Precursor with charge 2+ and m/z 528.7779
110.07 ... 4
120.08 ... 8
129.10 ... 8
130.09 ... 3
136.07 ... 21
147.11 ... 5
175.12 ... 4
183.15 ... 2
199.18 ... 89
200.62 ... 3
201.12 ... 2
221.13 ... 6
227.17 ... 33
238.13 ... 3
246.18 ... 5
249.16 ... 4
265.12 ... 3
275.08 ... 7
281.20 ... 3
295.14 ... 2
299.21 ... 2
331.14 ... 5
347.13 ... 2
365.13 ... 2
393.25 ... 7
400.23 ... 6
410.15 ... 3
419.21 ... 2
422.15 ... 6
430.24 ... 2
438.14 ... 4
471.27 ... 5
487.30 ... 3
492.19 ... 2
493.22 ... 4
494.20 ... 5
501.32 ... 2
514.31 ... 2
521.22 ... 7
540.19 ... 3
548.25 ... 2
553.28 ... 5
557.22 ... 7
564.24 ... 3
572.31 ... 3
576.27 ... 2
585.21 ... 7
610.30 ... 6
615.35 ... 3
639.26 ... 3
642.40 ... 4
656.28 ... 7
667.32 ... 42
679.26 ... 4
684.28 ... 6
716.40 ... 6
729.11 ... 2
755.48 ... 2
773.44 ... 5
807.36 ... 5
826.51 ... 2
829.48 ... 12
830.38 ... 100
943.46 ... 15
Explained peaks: 147.11 is y1 | 246.18 is y2 | 393.25 is y3 | 553.28 is y4 | 610.30 is y5 | 667.32 is y6 | 830.38 is y7 | 943.46 is y8 | 227.17 is b2 | 129.10 is y1-H2O | 130.09 is y1-NH3 | 199.18 is a2 | 275.08 is int GGC[Carbamidomethyl] | 365.13 is int GC[Carbamidomethyl]F | 422.15 is int GGC[Carbamidomethyl]F | 438.14 is int YGGC[Carbamidomethyl] | 120.08 is Imm-F | 136.07 is Imm-Y
Proposed sequence: ILYGGC[Carbamidomethyl]FVK
Assignment confidence: very high
Mods: carbamidomethylation on C6 | Share of listed intensity explained: 67% | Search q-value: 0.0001 | Protein's organism: Flavobacterium johnsoniae | Neutral mass: 1055.541 Da

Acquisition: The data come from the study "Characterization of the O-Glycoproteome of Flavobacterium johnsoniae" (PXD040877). The specimen is from Flavobacterium johnsoniae UW101. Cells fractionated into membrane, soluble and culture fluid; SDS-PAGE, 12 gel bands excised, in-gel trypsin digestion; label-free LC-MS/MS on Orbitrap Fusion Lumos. Sample details: strain: UW101; material: soluble fraction; extract: SDS-PAGE gel bands, trypsin digest. Digested with trypsin. Data acquired on Orbitrap Fusion Lumos.